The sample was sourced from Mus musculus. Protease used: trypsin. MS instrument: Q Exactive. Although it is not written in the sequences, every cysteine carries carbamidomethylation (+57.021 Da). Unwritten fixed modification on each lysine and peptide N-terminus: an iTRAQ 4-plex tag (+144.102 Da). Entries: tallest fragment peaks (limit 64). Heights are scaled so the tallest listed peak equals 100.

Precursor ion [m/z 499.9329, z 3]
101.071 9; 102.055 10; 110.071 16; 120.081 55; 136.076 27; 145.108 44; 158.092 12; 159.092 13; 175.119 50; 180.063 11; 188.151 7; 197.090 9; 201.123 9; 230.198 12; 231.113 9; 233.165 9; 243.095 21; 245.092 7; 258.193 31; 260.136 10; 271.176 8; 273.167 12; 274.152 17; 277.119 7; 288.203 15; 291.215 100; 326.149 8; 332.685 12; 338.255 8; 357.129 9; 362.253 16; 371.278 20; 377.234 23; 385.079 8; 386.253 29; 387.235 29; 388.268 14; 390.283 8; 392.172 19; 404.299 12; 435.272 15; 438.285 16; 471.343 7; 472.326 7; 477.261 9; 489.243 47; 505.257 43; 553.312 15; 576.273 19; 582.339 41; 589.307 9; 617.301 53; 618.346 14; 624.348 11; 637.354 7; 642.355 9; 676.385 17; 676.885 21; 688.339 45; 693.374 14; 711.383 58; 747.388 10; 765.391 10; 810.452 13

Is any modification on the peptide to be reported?
No modifications to list.

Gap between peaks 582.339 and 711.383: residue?
Measured gap 129.044 versus residue mass 129.043: a match to glutamate (E).

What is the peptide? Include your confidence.
QTDQAVEFFIR
ID confidence: 99%

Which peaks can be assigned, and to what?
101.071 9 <immonium Q>; 102.055 10 <immonium E>; 110.071 16 <none>; 120.081 55 <immonium F>; 136.076 27 <none>; 145.108 44 <intact tag>; 158.092 12 <y1-NH3>; 159.092 13 <none>; 175.119 50 <y1>; 180.063 11 <none>; 188.151 7 <none>; 197.090 9 <none>; 201.123 9 <none>; 230.198 12 <none>; 231.113 9 <none>; 233.165 9 <none>; 243.095 21 <none>; 245.092 7 <none>; 258.193 31 <none>; 260.136 10 <none>; 271.176 8 <y2-NH3>; 273.167 12 <b1>; 274.152 17 <none>; 277.119 7 <none>; 288.203 15 <y2>; 291.215 100 <none>; 326.149 8 <none>; 332.685 12 <none>; 338.255 8 <none>; 357.129 9 <none>; 362.253 16 <none>; 371.278 20 <none>; 377.234 23 <none>; 385.079 8 <none>; 386.253 29 <none>; 387.235 29 <none>; 388.268 14 <none>; 390.283 8 <none>; 392.172 19 <none>; 404.299 12 <none>; 435.272 15 <y3>; 438.285 16 <none>; 471.343 7 <none>; 472.326 7 <none>; 477.261 9 <none>; 489.243 47 <b3>; 505.257 43 <none>; 553.312 15 <none>; 576.273 19 <none>; 582.339 41 <y4>; 589.307 9 <a4>; 617.301 53 <b4>; 618.346 14 <none>; 624.348 11 <none>; 637.354 7 <none>; 642.355 9 <none>; 676.385 17 <none>; 676.885 21 <none>; 688.339 45 <b5>; 693.374 14 <y5-H2O>; 711.383 58 <y5>; 747.388 10 <none>; 765.391 10 <none>; 810.452 13 <y6>

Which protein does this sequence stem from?
Stromal membrane-associated protein 1 (Smap1, Q91VZ6), residues 110 to 120.

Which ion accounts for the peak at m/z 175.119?
m/z 175.119 is assigned as y1, that is, the last residue (R), charge 1+.